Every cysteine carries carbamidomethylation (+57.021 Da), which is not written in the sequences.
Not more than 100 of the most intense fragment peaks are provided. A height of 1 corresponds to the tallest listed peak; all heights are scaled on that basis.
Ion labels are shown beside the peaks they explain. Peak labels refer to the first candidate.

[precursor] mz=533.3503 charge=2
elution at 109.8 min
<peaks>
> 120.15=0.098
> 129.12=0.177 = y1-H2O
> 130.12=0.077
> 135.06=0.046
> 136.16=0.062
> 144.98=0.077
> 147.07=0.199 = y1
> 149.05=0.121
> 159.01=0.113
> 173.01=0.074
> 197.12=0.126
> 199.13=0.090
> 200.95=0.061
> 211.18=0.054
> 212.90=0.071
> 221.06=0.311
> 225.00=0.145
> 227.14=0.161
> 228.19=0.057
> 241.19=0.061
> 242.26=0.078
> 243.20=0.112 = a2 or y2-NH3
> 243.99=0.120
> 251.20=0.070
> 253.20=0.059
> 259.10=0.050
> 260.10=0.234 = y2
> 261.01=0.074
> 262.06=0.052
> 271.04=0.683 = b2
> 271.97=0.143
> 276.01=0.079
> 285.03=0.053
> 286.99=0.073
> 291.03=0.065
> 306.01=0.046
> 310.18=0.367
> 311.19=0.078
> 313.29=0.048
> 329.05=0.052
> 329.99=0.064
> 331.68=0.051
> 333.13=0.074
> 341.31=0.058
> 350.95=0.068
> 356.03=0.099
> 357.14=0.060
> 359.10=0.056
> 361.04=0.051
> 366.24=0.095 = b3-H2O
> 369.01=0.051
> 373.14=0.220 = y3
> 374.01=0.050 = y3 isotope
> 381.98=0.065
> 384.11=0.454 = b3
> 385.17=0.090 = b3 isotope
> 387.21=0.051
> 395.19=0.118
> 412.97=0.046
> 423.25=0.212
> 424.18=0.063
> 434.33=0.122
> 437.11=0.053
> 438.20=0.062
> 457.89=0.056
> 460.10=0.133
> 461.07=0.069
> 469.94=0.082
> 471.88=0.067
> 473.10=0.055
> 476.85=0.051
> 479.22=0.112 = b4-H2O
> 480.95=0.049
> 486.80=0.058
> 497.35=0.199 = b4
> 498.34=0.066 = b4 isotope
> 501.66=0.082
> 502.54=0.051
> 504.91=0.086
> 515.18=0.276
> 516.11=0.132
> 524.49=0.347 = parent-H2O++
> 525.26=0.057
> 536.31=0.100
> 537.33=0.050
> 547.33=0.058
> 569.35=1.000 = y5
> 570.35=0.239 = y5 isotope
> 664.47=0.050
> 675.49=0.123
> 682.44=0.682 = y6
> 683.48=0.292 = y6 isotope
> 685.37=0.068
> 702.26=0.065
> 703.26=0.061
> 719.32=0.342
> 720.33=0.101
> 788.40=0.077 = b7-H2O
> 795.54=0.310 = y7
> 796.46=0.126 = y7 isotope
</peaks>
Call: (fo)-ELLLPVLIK
Conf.: 70%
Other contenders: something unlisted (confidence 30%)

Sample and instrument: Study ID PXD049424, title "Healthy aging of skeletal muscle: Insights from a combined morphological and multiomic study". Origin (species): Homo sapiens. Conditions of this sample: material: skeletal muscle biopsy; clinical group: healthy (no neuromuscular disorder); extract: whole tissue protein lysate, tryptic digest. Proteolysis: trypsin. MS instrument: Orbitrap Fusion Lumos | fragmentation: HCD. Expect fragment mass errors of up to 0.5 m/z.